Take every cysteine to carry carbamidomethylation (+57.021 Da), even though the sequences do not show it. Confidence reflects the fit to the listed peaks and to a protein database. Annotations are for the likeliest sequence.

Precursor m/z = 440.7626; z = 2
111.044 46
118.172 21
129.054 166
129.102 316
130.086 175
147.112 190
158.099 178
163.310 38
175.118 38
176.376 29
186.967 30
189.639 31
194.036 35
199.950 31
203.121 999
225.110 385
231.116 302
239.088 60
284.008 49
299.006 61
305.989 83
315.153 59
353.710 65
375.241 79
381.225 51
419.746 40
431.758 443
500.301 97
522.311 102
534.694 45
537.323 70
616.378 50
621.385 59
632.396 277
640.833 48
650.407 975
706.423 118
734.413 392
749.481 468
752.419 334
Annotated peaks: {"129.102": "y1-18", "130.086": "y1-17", "147.112": "y1", "203.121": "a2", "231.116": "b2", "375.241": "y6^2+", "381.225": "y3", "431.758": "parent-18^2+", "500.301": "b4", "537.323": "y4", "650.407": "y5", "734.413": "b6", "749.481": "y6"}
Best hit: MVIRPHK [0.98]
Elemental formula: C39H69N13O8S
Precursor error: -0.7 ppm
Share of listed intensity explained: 65%
Backbone bonds with an ion: 5 of 6
Protein match: StAR-related lipid transfer protein 7, mitochondrial (STARD7, Q9NQZ5)
Position in protein: 271-277
Protein's organism: Homo sapiens
Residues whose order the peaks leave open: P5-H6

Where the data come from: The specimen is from Homo sapiens. Acquired with HCD fragmentation.